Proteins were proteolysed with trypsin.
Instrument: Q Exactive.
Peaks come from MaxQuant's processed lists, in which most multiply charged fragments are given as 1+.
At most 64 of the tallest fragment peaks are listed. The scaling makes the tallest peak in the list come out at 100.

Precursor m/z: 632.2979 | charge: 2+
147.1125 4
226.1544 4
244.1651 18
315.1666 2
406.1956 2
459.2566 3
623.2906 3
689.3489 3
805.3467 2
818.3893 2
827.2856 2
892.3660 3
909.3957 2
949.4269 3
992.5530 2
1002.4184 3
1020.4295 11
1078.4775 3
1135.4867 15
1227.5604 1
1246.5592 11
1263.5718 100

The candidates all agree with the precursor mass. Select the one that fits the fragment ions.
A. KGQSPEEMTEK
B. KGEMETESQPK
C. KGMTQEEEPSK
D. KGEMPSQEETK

Answer B: KGEMETESQPK. Tally of matched b and y ions: 3 for A, 12 for B, 3 for C and 6 for D.

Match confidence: 0.99
Fragment assignments: 147.1125 (y1); 226.1544 (y2-H2O); 244.1651 (y2); 315.1666 (b3); 459.2566 (y4); 623.2906 (prec-H2O^2+); 689.3489 (y6); 805.3467 (b7); 818.3893 (y7); 892.3660 (b8); 949.4269 (y8); 1002.4184 (b9-H2O); 1020.4295 (b9); 1078.4775 (y9); 1135.4867 (y10)